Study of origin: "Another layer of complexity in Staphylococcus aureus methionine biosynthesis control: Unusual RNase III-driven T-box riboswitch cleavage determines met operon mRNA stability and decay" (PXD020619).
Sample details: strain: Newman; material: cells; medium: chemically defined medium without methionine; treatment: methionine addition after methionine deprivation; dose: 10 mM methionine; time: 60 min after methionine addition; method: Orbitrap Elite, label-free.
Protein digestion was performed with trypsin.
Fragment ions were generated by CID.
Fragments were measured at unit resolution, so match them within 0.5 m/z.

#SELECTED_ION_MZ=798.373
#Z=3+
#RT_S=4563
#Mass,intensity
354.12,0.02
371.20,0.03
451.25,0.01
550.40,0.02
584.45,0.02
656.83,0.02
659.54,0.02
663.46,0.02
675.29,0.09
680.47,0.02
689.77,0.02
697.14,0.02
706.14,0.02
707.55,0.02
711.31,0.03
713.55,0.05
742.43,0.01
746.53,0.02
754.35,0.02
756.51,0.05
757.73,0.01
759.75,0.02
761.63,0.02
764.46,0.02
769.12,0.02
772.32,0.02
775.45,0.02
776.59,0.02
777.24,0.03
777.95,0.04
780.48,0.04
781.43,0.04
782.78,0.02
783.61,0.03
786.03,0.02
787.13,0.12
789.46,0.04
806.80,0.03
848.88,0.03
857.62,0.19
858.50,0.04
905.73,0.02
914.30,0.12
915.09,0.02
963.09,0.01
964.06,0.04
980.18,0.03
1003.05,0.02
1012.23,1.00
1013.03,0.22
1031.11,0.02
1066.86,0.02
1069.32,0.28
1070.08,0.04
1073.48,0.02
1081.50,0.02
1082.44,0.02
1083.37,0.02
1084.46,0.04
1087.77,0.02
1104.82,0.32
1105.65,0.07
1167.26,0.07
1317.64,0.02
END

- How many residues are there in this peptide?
  Its length is 22 residues.

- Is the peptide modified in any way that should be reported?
  Yes, it has oxidation on M18.

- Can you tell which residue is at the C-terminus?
  The residue is lysine (K).

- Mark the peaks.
  - y11, 1317.64
- y13²⁺ +GH, 756.51
- y14²⁺ +T, 806.80
- y15²⁺ +T, 857.62
- y16²⁺ +I, 914.30
- y18²⁺ +PV, 1012.23
- y18³⁺, 675.29
- y19²⁺ +N, 1069.32
- y20²⁺ +A, 1104.82
- b4, 371.20
- b8, 781.43
- b4-NH3, 354.12
- b7-NH3, 663.46

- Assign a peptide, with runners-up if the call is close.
  ANANPVITTGHPDFSEDM(ox)LYGK
Posterior probability: 0.99
Lower-ranked matches: none

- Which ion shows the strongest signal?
  m/z 1012.23, ion y18²⁺, the last 18 residues (PVITTGHPDFSEDMLYGK), charge 2+.